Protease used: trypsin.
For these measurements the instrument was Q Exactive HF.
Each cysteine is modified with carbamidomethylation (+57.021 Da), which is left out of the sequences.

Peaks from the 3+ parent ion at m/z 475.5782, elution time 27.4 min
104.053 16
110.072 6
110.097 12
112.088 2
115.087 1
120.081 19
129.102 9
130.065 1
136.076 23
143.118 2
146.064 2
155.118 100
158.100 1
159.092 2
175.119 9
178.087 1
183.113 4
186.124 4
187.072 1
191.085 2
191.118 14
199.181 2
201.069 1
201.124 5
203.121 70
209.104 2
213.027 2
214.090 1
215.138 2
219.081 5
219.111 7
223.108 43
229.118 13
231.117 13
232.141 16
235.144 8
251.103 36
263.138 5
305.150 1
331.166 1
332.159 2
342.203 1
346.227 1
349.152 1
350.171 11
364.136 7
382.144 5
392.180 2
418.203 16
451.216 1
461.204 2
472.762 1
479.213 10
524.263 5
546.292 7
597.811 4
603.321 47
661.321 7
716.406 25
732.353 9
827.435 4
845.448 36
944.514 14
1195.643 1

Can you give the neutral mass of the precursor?
M = (m/z − 1.00728) × 3 = 1423.713 Da.

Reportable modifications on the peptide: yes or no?
Modifications to report: none.

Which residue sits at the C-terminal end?
The residue is arginine (R).

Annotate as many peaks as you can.
203.121: a2; 603.321: y6; 223.108: internal SY-CO; 251.103: internal SY; 845.448: y8; 716.406: y7; 136.076: immonium Y; 104.053: immonium M; 418.203: y4; 232.141: y2; 944.514: y9; 229.118: internal VE; 231.117: b2; 350.171: internal SYV; 479.213: internal SYVE; 175.119: y1; 235.144: internal YV-CO; 364.136: internal MSY-H2O; 524.263: b10-NH3++; 382.144: internal MSY; 201.124: internal VE-CO; 263.138: internal YV; 219.081: internal MS; 597.811: y11++; 186.124: internal GK; 827.435: y8-H2O; 112.088: immonium R-NH3; 332.159: internal SYV-H2O; 191.085: internal MS-CO; 392.180: internal YVE; 342.203: internal VEI; 472.762: y9++; 201.069: internal MS-H2O; 187.072: internal GE

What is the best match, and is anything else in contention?
VMSYVEIGKGEGR [99%]